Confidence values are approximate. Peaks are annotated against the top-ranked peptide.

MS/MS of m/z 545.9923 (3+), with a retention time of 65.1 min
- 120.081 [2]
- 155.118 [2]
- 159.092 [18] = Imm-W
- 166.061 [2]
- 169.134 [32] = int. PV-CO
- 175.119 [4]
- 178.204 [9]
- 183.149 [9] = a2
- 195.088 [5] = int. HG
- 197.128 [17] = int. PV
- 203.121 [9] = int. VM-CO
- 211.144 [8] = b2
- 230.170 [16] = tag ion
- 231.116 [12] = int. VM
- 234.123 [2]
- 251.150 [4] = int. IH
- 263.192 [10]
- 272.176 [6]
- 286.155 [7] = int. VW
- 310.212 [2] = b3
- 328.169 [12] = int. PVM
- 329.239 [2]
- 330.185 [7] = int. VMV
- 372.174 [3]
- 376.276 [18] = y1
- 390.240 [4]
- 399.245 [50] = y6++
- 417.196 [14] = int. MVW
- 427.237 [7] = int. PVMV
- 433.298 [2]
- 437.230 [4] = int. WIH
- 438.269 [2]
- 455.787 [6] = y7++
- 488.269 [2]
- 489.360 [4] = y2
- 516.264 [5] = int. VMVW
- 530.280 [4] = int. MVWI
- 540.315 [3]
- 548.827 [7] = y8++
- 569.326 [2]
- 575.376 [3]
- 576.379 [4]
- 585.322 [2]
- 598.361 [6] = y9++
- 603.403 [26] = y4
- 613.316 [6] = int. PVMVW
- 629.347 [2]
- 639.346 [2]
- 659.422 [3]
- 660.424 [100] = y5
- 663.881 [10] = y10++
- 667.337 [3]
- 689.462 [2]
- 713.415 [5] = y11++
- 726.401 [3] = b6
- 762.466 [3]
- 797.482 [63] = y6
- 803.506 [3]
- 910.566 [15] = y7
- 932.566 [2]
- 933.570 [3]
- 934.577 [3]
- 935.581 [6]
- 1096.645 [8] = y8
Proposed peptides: {"LPVMVWIHGGGLK[+229.1629]": "very high, 99%"}
Elemental formula: C75[13C]4H127N18[15N]O16S; Mass error: +1.1 ppm; Share of listed intensity explained: 84%; Bond coverage: 10 of 12; From protein: Carboxylesterase 1F (Ces1f, Q91WU0); Residues: 133-145; Neutral mass: 1634.955 Da

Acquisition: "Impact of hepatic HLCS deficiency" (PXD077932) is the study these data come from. Sample species: Mus musculus. Conditions of this sample: run type: fraction series; material: liver; genotype: Hlcs floxed; time: 24 h fasted; tmt mix: eGFP-injected control and iCre-injected Hlcs liver knockout; fraction: 24. Protease: trypsin. Run on Orbitrap Fusion Lumos, fragmented with HCD.